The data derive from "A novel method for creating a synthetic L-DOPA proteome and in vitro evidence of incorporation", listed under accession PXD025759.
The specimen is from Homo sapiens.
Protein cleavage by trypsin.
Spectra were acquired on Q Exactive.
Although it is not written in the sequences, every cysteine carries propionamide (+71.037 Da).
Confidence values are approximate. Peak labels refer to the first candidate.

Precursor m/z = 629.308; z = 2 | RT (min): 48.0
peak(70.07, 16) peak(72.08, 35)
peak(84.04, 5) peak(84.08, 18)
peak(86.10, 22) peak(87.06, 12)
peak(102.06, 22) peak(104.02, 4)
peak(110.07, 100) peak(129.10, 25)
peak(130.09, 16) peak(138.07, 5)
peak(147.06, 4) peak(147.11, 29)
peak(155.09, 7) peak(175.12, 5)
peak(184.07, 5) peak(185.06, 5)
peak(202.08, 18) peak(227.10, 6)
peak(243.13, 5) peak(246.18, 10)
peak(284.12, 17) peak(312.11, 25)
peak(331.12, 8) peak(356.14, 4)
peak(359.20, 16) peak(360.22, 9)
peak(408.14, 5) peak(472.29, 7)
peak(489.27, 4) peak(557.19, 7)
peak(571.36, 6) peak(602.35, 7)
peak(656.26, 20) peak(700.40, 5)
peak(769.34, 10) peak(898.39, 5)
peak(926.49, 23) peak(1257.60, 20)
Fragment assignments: 110.07 (Imm-H); 72.08 (Imm-V); 147.11 (y1); 312.11 (b2); 129.10 (y1-H2O); 86.10 (Imm-L/I); 102.06 (Imm-E); 1257.60 (precursor); 656.26 (b5); 84.08 (Imm-K-NH3); 284.12 (a2); 130.09 (y1-NH3); 87.06 (Imm-N); 769.34 (b6); 246.18 (y2); 360.22 (y3); 557.19 (b4); 602.35 (y5); 408.14 (b3-H2O); 84.04 (Imm-E-H2O); 898.39 (b7); 243.13 (internal LE); 489.27 (y4)
Ranking: {"HCNMVLENVK": 0.99}
Formula: C52H88N16O16S2
Intensity explained: 75%
Bond coverage: 7 of 9
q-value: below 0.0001
Protein: Small nuclear ribonucleoprotein Sm D2 (SNRPD2, P62316)
Position in protein: 62-71
Protein's organism: Homo sapiens
Measured neutral mass: 1256.601 Da